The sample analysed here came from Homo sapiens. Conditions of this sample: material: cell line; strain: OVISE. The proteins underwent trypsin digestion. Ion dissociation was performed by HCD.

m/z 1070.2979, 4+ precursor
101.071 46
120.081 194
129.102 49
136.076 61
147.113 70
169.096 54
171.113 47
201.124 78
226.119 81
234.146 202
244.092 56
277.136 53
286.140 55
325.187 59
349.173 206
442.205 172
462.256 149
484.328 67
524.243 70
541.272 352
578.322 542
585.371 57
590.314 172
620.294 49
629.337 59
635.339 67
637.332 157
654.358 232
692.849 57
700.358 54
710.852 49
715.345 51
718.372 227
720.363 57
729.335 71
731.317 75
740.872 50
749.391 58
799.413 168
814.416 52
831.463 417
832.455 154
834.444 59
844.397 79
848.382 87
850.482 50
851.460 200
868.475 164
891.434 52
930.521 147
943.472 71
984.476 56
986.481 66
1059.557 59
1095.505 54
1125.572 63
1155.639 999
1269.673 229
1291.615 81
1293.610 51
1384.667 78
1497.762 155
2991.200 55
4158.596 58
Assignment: VNNNVLTIDQASDLVTTVFNEATSSFDLNPQVLQQLDSK
Estimated probability: 90%
Error: +6.7 ppm
Intensity explained: 72%
Protein: TATA-binding protein-associated factor 172 (BTAF1, O14981)
Residues: 796-834
Taxon: Homo sapiens
Observed mass: 4277.162 Da
Interpreted peaks: 101.071 -> Imm-Q, 120.081 -> Imm-F, 129.102 -> y1-H2O, 147.113 -> y1, 201.124 -> internal-VT, 226.119 -> internal-PQ, 234.146 -> y2, 244.092 -> internal-DQ, 325.187 -> internal-LNP, 349.173 -> y3, 442.205 -> b4, 462.256 -> y4, 524.243 -> b5-NH3, 541.272 -> b5, 578.322 -> y10++, 590.314 -> y5, 635.339 -> y11++, 637.332 -> b6-NH3, 654.358 -> b6, 700.358 -> y6-H2O, 718.372 -> y6, 749.391 -> y13++, 831.463 -> y7, 850.482 -> b8-H2O, 851.460 -> b8-NH3, 868.475 -> b8, 930.521 -> y8, 1155.639 -> y10, 1269.673 -> y11, 1384.667 -> b13, 1497.762 -> b14